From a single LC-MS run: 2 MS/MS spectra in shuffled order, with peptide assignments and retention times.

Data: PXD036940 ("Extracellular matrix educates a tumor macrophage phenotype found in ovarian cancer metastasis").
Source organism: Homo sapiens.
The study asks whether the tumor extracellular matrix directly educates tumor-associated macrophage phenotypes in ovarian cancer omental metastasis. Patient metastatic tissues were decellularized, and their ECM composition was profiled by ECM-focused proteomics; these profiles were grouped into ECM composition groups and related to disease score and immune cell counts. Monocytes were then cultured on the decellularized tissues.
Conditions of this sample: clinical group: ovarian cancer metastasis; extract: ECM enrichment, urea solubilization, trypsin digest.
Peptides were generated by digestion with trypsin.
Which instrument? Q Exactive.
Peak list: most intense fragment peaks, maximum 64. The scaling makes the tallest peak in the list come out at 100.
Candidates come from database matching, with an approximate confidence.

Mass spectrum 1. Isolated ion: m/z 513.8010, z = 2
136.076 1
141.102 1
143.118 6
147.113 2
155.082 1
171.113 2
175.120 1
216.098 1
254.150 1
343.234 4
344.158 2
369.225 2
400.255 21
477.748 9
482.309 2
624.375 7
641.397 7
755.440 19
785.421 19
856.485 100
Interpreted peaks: y1 at 147.113, y3 at 343.234, y4 at 400.255, y6 at 641.397, y7 at 755.440, y8 at 856.485, b2 at 171.113, y6-NH3 at 624.375, b3-H2O at 254.150, a2 at 143.118, internal GP at 155.082, internal TN at 216.098, internal TNQ at 344.158
Candidate sequences:
* AVTNQIGPVK (prob. 99%)
Elution time: 41.3 minutes

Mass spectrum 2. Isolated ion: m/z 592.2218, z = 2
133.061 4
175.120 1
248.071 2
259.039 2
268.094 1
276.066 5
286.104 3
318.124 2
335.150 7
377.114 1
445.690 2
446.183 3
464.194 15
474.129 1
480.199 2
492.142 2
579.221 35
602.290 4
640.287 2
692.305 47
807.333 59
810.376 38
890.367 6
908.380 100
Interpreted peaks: y1 at 175.120, y2 at 335.150, y3 at 464.194, y4 at 579.221, y5 at 692.305, y6 at 807.333, y7 at 908.380, b2 at 276.066, b3 at 377.114, b4 at 492.142, y2-NH3 at 318.124, y3-H2O at 446.183, y7-H2O at 890.367, y7-H2O++ at 445.690, b2-NH3 at 259.039, b4-H2O at 474.129, a2 at 248.071
Candidate sequences:
* N[Deamidated]C[Carbamidomethyl]TDIDEC[Carbamidomethyl]R (prob. 99%)
Elution time: 33.7 minutes